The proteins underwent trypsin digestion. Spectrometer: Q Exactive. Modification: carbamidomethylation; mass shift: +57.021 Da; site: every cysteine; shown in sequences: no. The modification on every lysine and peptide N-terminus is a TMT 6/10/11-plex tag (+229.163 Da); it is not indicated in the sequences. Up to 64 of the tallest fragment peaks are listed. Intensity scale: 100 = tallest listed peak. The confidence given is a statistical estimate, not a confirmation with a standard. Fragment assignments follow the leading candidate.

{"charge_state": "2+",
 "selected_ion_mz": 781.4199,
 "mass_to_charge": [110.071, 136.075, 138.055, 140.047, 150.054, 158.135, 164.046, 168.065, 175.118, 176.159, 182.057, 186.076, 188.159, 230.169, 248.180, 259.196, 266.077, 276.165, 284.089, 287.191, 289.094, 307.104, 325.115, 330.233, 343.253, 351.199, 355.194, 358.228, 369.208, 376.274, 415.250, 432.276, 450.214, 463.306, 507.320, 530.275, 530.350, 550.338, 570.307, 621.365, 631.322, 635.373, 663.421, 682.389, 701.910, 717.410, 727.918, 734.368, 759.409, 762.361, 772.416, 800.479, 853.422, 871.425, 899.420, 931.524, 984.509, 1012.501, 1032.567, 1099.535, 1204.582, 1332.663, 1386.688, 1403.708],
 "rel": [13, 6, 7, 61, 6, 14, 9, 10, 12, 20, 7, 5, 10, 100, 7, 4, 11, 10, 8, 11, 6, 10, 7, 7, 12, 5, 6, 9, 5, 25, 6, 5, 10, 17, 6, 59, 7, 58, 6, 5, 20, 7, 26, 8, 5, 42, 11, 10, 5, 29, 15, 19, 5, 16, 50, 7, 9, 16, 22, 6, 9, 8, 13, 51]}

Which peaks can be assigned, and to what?
y1 +K (376.274), y2 +S (463.306), y3 +S (550.338), y4 +I (663.421), y5 +H (800.479), y6 +M (931.524), y7 +T (1032.567), b1 +G (287.191), b2 +A (358.228), b3 +G (415.250), b4 +D (530.275), b5 +T (631.322), b6 +M (762.361), b7 +H (899.420), b7 2+ (450.214), b8 +I (1012.501), b9 +S (1099.535), a1 (259.196), a2 (330.233), a6 (734.368), a7 (871.425), a8 (984.509), precursor-H2O 2+ (772.416), H immonium (110.071), cleaved tag (230.169)

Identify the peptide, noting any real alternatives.
GAGDTMHISSK (prob. 99%)